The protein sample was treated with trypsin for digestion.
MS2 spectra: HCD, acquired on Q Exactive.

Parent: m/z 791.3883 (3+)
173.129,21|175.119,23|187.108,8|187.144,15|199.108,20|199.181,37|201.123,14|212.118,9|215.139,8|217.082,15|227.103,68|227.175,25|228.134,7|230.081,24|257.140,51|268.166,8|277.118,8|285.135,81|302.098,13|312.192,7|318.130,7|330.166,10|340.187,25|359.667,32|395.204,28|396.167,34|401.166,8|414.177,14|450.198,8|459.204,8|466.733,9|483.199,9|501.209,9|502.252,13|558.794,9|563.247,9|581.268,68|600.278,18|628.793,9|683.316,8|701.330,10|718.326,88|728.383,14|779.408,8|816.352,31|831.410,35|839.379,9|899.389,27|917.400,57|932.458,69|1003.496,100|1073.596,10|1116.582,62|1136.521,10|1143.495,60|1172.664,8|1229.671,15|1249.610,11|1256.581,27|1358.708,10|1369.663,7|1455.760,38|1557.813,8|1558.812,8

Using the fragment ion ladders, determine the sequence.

For precursor m/z 791.3883 and charge 3+: neutral mass 2371.143 Da.

y ions: C-terminus first, starting mass water plus a proton (19.018):
y1 175.119: +156.101 = R
y3 395.204: +220.085 = a gap that could be G + Y
y? 581.268: +186.064 = a gap that could be W, or A + D, or E + G
y? 718.326: +137.058 = H
y? 831.410: +113.084 = L/I
y? 932.458: +101.048 = T
y? 1003.496: +71.038 = A
y? 1116.582: +113.086 = L/I
y? 1229.671: +113.089 = L/I
y? 1358.708: +129.037 = E
y? 1455.760: +97.052 = P
End of the y ladder to MH+: 916.39 = a gap, not read here

b series, read from the N-terminus, beginning at a proton (1.007):
b2 285.135: +284.128 = a gap that could be F + H
b3 414.177: +129.042 = E
b4 501.209: +87.032 = S
b5 600.278: +99.069 = V
b6 701.330: +101.052 = T
b7 816.352: +115.022 = D
b8 917.400: +101.048 = T
b10 1143.495: +226.095 = a gap that could be E + P
b11 1256.581: +113.086 = L/I
b12 1369.663: +113.082 = L/I

Sequence with mass gaps: (284.128 Da)ESVTDTPELLATLH(186.064 Da)(220.085 Da)R. Leu and Ile weigh the same, so both are written L.

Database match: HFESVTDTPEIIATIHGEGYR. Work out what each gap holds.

Gap 284.128 -> HF (284.127)
Gap 186.064 -> GE (186.064)
Gap 220.085 -> GY (220.085)
Peptide mass: 2371.144 Da (calculated).

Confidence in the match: 99%
Assignments: 173.129 [internal VT-CO], 175.119 [y1], 187.108 [internal SV], 187.144 [internal TI-CO], 199.108 [internal TP], 199.181 [internal II-CO], 201.123 [internal VT], 215.139 [internal TI], 217.082 [internal ES], 227.103 [internal PE], 227.175 [internal II], 257.140 [a2], 277.118 [internal FE], 285.135 [b2], 318.130 [internal TDT], 340.187 [internal PEI], 359.667 [y6^2+], 395.204 [y3], 396.167 [b3-H2O], 414.177 [b3], 450.198 [b8-H2O^2+], 459.204 [b8^2+], 466.733 [y8^2+], 483.199 [b4-H2O], 501.209 [b4], 502.252 [y9^2+], 558.794 [y10^2+], 581.268 [y5], 600.278 [b5], 628.793 [b11^2+], 683.316 [b6-H2O], 701.330 [b6], 718.326 [y6], 728.383 [y13^2+], 816.352 [b7], 831.410 [y7], 899.389 [b8-H2O], 917.400 [b8], 932.458 [y8], 1003.496 [y9], 1116.582 [y10], 1143.495 [b10], 1229.671 [y11], 1256.581 [b11], 1358.708 [y12], 1369.663 [b12], 1455.760 [y13]